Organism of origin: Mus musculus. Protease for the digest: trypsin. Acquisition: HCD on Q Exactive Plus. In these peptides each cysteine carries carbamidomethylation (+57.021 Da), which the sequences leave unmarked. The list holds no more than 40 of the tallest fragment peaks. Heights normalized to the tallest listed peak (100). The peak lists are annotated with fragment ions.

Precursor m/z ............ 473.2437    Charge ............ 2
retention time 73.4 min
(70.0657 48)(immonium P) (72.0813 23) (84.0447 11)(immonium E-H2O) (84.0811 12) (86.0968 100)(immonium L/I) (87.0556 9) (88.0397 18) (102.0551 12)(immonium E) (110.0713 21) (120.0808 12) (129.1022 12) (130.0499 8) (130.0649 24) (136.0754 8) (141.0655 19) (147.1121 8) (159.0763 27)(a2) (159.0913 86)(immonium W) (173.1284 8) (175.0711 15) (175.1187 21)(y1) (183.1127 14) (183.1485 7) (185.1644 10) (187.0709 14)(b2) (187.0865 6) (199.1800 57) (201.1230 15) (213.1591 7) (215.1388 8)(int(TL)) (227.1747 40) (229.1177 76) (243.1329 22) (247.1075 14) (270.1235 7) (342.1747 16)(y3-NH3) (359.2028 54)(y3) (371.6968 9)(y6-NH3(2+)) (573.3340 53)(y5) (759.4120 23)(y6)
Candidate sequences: {"GEWTLPSR": 0.95}
Mods: none
Chemical formula: C42H64N12O13
Calculated monoisotopic mass: 944.4716 Da
Explained intensity: 50%
Bond coverage: 4 of 7
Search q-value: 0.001
Taxon: Mus musculus